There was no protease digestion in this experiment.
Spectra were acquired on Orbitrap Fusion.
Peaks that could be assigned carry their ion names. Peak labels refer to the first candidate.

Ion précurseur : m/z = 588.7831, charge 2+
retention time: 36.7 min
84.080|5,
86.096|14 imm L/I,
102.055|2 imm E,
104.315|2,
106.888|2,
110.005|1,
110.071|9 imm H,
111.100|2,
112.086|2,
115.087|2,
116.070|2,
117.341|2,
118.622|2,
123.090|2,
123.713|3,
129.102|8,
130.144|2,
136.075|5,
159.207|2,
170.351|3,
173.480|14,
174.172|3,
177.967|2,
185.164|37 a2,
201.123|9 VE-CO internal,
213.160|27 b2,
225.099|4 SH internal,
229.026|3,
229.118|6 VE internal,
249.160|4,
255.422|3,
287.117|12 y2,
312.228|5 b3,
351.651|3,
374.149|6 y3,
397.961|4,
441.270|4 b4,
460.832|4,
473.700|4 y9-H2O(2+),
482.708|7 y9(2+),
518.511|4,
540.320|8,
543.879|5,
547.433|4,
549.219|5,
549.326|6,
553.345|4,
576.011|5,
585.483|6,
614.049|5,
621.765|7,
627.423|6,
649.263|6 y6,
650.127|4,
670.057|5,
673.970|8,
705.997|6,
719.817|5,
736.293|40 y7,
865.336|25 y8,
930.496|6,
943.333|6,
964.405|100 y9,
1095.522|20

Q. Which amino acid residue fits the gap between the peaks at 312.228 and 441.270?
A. The interval measures 129.042 and matches glutamate (E), residue mass 129.043.

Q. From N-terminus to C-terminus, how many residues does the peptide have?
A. 11 residues in total.

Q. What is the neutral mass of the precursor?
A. Using (m/z − 1.00728) × 2, the mass is 1175.552 Da.

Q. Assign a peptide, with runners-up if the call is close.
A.
  LVVESSTSSHM: high, 99%

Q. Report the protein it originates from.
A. Rapamycin-insensitive companion of mTOR (RICTOR, Q6R327), residues 1203 to 1213.

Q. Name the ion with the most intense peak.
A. The peak at m/z 964.405 belongs to y9, i.e. the last 9 residues (VESSTSSHM), charge 1+.

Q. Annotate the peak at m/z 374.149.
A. The peak at m/z 374.149 is y3: the last 3 residues (SHM), charge 1+.

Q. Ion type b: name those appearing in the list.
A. b2, b3 and b4.